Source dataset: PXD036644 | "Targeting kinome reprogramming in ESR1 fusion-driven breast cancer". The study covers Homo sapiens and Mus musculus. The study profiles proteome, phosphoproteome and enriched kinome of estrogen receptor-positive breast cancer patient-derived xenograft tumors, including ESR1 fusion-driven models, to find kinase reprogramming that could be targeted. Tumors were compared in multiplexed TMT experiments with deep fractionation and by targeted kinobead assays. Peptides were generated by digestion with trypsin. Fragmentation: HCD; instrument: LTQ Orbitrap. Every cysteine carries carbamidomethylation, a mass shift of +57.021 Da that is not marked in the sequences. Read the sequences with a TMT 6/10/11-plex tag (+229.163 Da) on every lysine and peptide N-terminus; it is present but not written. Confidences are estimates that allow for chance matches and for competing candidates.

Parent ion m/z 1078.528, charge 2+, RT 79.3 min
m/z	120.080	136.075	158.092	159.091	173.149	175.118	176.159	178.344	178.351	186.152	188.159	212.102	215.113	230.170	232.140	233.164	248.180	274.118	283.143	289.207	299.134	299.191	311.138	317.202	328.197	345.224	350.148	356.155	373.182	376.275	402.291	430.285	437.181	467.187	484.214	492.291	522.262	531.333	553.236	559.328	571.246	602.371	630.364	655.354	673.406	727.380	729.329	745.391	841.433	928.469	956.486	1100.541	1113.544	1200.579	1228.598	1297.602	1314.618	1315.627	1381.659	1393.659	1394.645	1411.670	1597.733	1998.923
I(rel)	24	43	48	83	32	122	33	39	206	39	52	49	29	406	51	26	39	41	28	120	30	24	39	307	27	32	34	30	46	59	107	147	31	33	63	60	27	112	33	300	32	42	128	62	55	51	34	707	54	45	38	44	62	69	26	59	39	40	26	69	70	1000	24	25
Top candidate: SLEADPNSGQSWYFLGR (confidence 0.99)
Molecular formula: C94[13C]4H143N24[15N]O30 | Calculated monoisotopic mass: 2155.0537 Da | Intensity explained: 85% | Bond coverage: 16 of 16 | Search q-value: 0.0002 | Precursor neutral mass: 2155.041 Da | Order not fixed by the main ion series: none
Interpreted peaks:
  175.12 y_1 +R
  232.14 y_2 +G
  345.22 y_3 +L
  492.29 y_4 +F
  655.35 y_5 +Y
  841.43 y_6 +W
  928.47 y_7 +S
  1113.54 y_9 +GQ
  1200.58 y_10 +S
  1314.62 y_11 +N
  1411.67 y_12 +P
  1597.73 y_14 +AD
  317.20 b_1 +S
  430.29 b_2 +L
  559.33 b_3 +E
  630.36 b_4 +A
  745.39 b_5 +D
  956.49 b_7 +PN
  1100.54 b_9 +SG
  1228.60 b_10 +Q
  1315.63 b_11 +S
  158.09 y_1-17
  215.11 y_2-17
  328.20 y_3-17
  1393.66 y_12-18
  1394.65 y_12-17
  727.38 b_5-18
  289.21 a_1
  402.29 a_2
  531.33 a_3
  602.37 a_4
  212.10 PN internal
  274.12 SW internal
  283.14 YF-28 internal
  299.13 PNS internal
  311.14 YF internal
  350.15 WY internal
  356.16 PNSG internal
  437.18 SWY internal
  484.21 PNSGQ internal
  571.25 PNSGQS internal
  120.08 immonium F
  136.08 immonium Y
  159.09 immonium W
  230.17 whole tag